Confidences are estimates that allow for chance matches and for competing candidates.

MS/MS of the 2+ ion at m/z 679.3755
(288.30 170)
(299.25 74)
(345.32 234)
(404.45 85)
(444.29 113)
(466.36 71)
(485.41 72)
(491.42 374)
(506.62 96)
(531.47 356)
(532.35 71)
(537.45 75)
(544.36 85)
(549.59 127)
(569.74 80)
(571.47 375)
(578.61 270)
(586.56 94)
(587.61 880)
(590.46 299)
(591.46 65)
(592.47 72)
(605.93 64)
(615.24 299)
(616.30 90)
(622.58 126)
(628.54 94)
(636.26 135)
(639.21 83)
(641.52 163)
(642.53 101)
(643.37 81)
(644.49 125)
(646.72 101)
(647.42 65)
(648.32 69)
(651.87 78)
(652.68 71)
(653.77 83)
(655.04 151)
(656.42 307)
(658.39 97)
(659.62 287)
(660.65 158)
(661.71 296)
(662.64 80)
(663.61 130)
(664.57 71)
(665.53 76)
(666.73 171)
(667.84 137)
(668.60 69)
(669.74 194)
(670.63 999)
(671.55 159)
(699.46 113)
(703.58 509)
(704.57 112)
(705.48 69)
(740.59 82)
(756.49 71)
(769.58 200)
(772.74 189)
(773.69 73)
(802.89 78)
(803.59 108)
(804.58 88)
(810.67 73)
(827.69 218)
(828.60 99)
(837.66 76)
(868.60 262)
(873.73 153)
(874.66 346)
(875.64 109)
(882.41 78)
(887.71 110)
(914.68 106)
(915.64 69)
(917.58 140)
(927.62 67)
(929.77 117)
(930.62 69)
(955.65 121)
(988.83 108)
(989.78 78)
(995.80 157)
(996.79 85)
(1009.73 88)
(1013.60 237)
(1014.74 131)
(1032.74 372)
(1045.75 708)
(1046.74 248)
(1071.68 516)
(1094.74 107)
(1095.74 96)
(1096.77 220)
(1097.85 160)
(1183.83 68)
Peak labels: 288.30 y2+, 345.32 y3+, 444.29 y4+, 531.47 y5+, 659.62 y6+, 772.74 y7+, 873.73 y8+, 988.83 y9+, 1045.75 y10+, 587.61 y11++, 485.41 b5+, 586.56 b6+, 699.46 b7+, 827.69 b8+, 914.68 b9+, 1013.60 b10+, 1183.83 b12+, 810.67 b8-NH3+, 670.63 parent-H2O++, 532.35 y5+ isotope, 660.65 y6+ isotope, 773.69 y7+ isotope, 828.60 b8+ isotope, 915.64 b9+ isotope, 989.78 y9+ isotope, 1014.74 b10+ isotope, 1046.74 y10+ isotope
Peptide: ALQGDTLQSVGLR 99%
PTMs: none
Formula: C57H100N18O20
Calculated monoisotopic mass: 1356.7361 Da
Mass error: +0.2 ppm
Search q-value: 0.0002

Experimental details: The sample was sourced from Selaginella moellendorffii. Experimental condition: run type: fraction series; material: green tissue; extract: native protein extract, size exclusion chromatography; fraction: SEC fraction 05. Digestion protease: trypsin. The instrument used was Orbitrap Fusion Lumos. MS2 resolution: low (0.5 m/z tolerance).